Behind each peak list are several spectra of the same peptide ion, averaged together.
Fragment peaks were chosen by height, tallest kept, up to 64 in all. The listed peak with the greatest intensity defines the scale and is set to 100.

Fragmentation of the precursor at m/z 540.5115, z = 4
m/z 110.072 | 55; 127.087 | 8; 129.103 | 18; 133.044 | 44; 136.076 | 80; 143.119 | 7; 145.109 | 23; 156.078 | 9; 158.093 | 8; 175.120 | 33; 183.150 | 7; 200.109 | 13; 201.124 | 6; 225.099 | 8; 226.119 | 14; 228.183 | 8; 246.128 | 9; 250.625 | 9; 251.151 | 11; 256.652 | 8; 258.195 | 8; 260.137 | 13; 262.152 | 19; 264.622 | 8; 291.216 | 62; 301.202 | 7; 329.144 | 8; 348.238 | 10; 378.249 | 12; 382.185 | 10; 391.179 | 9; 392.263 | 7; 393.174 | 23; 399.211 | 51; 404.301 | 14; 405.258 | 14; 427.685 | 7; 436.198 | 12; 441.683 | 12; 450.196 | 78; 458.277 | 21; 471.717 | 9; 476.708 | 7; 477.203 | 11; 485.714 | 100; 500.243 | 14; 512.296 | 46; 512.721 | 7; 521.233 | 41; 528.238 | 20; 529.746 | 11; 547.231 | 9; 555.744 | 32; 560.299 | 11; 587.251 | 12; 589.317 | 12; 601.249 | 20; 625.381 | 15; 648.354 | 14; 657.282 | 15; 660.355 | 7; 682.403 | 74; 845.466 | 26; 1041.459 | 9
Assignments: [(110.072, "imm. H"), (133.044, "imm. C(cam)"), (136.076, "imm. Y"), (145.109, "cleaved tag"), (158.093, "y1-NH3"), (175.120, "y1"), (200.109, "y3++"), (225.099, "int HS"), (251.151, "int IH"), (256.652, "y4++"), (260.137, "b1"), (262.152, "y2"), (264.622, "b3++"), (329.144, "b4++"), (382.185, "y3-NH3"), (391.179, "b2"), (393.174, "b5++"), (399.211, "y3"), (441.683, "b6-NH3++"), (450.196, "b6++"), (476.708, "b7-H2O++"), (477.203, "b7-NH3++"), (485.714, "b7++"), (500.243, "a3"), (512.296, "y4"), (512.721, "b8-NH3++"), (521.233, "b8++"), (528.238, "b3"), (601.249, "b9++"), (625.381, "y5"), (657.282, "b4"), (682.403, "y6"), (845.466, "y7"), (1041.459, "b8")]
Peptide call: [iTRAQ4plex]-DMHEQNAAC[Carbamidomethyl]LYGLIHSR (99%)
Formula: C88[13C]3H143N28[15N]O28S2
Monoisotopic mass: 2158.0170 Da
Intensity explained: 70%

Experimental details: The material is from Plasmodium falciparum. The data were collected using HCD fragmentation.